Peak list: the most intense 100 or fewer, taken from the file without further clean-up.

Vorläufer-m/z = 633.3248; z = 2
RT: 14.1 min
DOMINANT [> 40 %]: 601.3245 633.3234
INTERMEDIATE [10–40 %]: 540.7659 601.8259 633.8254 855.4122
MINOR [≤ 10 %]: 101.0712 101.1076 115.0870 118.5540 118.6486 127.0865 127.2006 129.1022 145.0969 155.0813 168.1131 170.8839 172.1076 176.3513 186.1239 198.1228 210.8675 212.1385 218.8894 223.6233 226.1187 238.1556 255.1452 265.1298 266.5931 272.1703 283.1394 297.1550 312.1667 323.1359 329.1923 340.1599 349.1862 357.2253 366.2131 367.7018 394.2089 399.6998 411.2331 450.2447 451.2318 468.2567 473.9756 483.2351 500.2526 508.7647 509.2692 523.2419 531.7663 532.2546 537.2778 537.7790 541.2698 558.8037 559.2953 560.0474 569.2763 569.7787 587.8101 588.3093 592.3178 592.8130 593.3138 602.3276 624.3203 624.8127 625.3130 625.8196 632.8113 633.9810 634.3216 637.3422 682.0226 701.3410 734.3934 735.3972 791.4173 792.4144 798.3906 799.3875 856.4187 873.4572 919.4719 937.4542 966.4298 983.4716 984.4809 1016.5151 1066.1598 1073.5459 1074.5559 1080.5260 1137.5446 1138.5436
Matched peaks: 101.0712 is immonium Q, 101.1076 is a1, 168.1131 is b2-H2O, 186.1239 is b2, 255.1452 is y2-NH3, 272.1703 is y2, 283.1394 is internal GPQ, 312.1667 is y3-NH3, 329.1923 is y3, 340.1599 is internal GPQG, 367.7018 is y7-CH4SO 2+, 394.2089 is b4-NH3, 399.6998 is y7 2+, 411.2331 is b4, 450.2447 is b5-H2O, 451.2318 is b5-NH3, 468.2567 is b5, 508.7647 is y10-CH4SO 2+, 509.2692 is y10-CH4SO 2+ M+1, 532.2546 is y10-NH3 2+, 537.2778 is y11-CH4SO 2+, 537.7790 is y11-CH4SO 2+ M+1, 540.7659 is y10 2+, 541.2698 is y10 2+ M+1, 569.2763 is y11 2+, 569.7787 is y11 2+ M+1, 601.3245 is precursor-CH4SO 2+, 601.8259 is precursor-CH4SO 2+ M+1, 602.3276 is precursor-CH4SO 2+ M+2, 624.3203 is precursor-H2O 2+, 624.8127 is precursor-NH3 2+, 625.3130 is precursor-NH3 2+ M+1, 625.8196 is precursor-NH3 2+ M+2, 633.3234 is precursor 2+, 633.8254 is precursor 2+ M+1, 634.3216 is precursor 2+ M+2, 637.3422 is y6-CH4SO, 701.3410 is y6, 734.3934 is y7-CH4SO, 735.3972 is y7-CH4SO M+1, 791.4173 is y8-CH4SO, 792.4144 is y8-CH4SO M+1, 798.3906 is y7, 799.3875 is y7 M+1, 855.4122 is y8, 856.4187 is y8 M+1, 873.4572 is b9-CH4SO, 919.4719 is y9-CH4SO, 937.4542 is b9, 983.4716 is y9, 984.4809 is y9 M+1, 1073.5459 is y11-CH4SO, 1074.5559 is y11-CH4SO M+1, 1080.5260 is y10, 1137.5446 is y11, 1138.5436 is y11 M+1
Top hit: KGPQGPPQM[+15.9949]GPR
Estimated confidence: near certain, 99%
PTMs: oxidation on M9; Precursor error: +0.3 ppm; Share of listed intensity explained: 89%; Backbone bonds with an ion: 8 of 11; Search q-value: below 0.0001; Observed mass: 1264.635 Da; Stretches of unproven order: P7-M9, P11-R12

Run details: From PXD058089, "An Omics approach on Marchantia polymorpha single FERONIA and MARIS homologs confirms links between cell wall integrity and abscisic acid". The sample was sourced from Marchantia polymorpha. Experimental condition: run type: fraction series; material: thallus with rhizoids; pooled conditions: Tak-1, Tak-2, Mpfer-1, Mpmri-1; extract: strong cation exchange fractionation; fraction: SCX fraction 8. The sample was digested using trypsin. The instrument was Q Exactive Plus, and the fragmentation method was HCD.